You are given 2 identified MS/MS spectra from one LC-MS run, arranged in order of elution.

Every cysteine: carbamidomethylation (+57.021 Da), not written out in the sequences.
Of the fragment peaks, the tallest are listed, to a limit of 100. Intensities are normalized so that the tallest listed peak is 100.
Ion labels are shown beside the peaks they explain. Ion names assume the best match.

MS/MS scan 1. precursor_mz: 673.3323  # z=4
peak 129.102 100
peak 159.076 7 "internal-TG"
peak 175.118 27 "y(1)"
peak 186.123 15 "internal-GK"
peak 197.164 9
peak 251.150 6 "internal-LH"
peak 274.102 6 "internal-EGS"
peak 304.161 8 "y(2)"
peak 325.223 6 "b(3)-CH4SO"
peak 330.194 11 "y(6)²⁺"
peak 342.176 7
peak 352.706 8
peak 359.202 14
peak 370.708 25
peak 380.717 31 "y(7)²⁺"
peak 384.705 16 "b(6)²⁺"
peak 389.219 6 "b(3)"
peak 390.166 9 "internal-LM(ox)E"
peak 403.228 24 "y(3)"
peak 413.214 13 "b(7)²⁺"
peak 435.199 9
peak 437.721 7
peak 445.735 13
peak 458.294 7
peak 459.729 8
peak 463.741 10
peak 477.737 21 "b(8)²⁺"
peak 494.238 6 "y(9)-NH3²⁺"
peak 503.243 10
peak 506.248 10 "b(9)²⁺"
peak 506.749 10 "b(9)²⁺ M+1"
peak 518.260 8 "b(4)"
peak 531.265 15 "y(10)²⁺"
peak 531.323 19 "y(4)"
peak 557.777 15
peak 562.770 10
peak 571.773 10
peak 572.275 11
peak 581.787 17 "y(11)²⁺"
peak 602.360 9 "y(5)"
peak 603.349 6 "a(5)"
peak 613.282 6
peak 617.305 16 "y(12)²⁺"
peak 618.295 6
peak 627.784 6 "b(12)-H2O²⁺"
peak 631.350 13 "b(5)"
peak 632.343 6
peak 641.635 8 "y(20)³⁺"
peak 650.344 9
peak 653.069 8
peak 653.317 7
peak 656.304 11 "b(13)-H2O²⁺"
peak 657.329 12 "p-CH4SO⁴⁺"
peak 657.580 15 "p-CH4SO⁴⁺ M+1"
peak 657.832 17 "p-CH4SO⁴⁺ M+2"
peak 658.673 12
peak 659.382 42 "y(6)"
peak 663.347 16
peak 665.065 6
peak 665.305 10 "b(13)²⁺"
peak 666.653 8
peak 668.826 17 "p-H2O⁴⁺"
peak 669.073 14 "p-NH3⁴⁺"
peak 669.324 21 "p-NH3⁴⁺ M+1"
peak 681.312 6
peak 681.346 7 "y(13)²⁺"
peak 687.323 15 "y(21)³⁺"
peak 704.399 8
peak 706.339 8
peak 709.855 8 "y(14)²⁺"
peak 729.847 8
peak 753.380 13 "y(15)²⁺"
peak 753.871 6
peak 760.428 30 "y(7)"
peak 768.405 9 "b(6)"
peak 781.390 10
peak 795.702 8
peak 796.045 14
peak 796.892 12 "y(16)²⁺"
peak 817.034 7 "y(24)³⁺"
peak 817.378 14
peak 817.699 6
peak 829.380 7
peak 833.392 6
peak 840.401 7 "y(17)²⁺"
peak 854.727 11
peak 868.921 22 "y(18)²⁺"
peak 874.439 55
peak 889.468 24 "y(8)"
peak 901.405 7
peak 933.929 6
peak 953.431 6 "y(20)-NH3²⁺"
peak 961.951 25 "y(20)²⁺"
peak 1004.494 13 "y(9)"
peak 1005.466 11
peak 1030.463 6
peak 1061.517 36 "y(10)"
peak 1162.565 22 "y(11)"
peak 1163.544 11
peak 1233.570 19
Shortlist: {"KLM(ox)ELHGEGSSSGKATGDETGAKVER": "confident"}

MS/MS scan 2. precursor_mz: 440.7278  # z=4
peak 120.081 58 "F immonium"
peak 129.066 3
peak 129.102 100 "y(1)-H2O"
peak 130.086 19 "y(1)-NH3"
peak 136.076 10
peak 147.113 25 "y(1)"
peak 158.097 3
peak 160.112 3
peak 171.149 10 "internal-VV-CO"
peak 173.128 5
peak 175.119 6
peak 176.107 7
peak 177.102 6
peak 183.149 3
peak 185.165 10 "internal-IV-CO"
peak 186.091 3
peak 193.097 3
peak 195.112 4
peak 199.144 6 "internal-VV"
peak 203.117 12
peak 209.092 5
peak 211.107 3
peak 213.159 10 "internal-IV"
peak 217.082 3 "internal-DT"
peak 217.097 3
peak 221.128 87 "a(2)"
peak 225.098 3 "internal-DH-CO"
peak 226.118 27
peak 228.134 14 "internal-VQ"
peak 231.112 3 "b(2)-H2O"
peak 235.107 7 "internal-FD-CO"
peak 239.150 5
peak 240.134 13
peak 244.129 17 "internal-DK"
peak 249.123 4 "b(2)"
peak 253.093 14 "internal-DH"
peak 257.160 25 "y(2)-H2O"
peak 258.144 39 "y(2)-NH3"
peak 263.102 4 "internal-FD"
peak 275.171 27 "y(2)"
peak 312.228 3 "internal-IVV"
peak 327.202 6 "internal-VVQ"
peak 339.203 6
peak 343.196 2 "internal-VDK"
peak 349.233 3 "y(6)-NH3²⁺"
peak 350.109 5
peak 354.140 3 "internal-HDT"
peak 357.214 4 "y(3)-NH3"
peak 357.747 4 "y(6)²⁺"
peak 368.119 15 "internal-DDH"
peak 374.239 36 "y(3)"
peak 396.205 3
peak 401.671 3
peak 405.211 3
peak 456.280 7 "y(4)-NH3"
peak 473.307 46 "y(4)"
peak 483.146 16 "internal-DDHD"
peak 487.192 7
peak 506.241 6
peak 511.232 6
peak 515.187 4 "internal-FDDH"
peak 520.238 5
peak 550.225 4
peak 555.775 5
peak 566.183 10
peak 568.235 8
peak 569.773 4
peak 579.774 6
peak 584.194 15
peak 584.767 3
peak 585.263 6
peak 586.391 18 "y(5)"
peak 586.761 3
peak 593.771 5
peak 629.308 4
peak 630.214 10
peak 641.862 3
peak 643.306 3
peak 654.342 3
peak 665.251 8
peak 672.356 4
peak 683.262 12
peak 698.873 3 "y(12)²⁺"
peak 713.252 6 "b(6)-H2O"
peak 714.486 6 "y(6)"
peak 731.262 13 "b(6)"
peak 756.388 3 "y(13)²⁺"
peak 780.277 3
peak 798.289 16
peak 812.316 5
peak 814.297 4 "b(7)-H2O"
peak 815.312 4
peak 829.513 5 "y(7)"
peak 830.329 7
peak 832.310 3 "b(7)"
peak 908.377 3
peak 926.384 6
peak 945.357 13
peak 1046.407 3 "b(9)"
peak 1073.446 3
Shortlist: {"TFDDHDTVDKIVVQK": "confident"}

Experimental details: organism=Homo sapiens. Recorded for this sample: clinical group: histologically normal; time: fetal; material: liver; extract: basic reversed-phase peptide fractionation; method: basic reversed-phase fractionation, LTQ Orbitrap Elite; fraction: 31. Tandem mass spectra were obtained by HCD.